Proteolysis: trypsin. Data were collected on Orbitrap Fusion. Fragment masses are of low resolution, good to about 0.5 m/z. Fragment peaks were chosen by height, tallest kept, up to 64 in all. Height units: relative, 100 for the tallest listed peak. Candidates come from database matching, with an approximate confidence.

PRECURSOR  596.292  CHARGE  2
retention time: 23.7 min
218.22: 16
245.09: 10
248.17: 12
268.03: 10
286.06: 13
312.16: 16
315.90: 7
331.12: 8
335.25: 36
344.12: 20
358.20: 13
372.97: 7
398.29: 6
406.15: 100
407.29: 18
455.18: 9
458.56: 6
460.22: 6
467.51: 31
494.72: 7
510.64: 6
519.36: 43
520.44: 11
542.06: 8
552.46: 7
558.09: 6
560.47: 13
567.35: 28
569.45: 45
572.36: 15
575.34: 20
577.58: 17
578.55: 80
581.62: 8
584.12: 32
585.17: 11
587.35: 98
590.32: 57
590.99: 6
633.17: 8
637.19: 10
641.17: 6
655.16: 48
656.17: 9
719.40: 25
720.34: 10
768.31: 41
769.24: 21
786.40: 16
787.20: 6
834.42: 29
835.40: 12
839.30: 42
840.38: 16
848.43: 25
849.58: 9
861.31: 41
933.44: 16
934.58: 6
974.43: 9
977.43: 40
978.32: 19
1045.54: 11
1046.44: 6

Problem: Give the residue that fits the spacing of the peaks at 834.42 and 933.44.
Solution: Subtraction gives 99.02, which matches the residue mass of valine (V) (99.07).

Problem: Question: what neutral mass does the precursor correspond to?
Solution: Multiplying (m/z − 1.00728) by 2 gives a neutral mass of 1190.569 Da.

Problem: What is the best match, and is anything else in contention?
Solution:
* EEVDEAIASTK (almost certain)

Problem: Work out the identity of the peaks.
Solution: 248.17 is y2, 335.25 is y3, 358.20 is b3, 406.15 is y4, 407.29 is y4 13C, 455.18 is b4-H2O, 467.51 is y9++, 519.36 is y5, 520.44 is y5 13C, 572.36 is y6-H2O, 587.35 is p-H2O++, 590.32 is y6, 719.40 is y7, 720.34 is y7 13C, 768.31 is b7-H2O, 769.24 is b7-H2O 13C, 786.40 is b7, 787.20 is b7 13C, 834.42 is y8, 835.40 is y8 13C, 933.44 is y9, 934.58 is y9 13C, 1045.54 is b10 or y10-NH3

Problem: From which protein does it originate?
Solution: NADP-dependent glyceraldehyde-3-phosphate dehydrogenase (B2M23_14825, A0AAC9W4B0), residues 55 to 65 (other genes whose proteins hold it: 2).

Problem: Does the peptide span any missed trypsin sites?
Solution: No missed cleavages.

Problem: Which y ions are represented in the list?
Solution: y2, y3, y4, y5, y6, y7, y8 and y9.

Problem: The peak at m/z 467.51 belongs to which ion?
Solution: The peak at m/z 467.51 comes from y9++, that is, the last 9 residues (VDEAIASTK), charge 2+.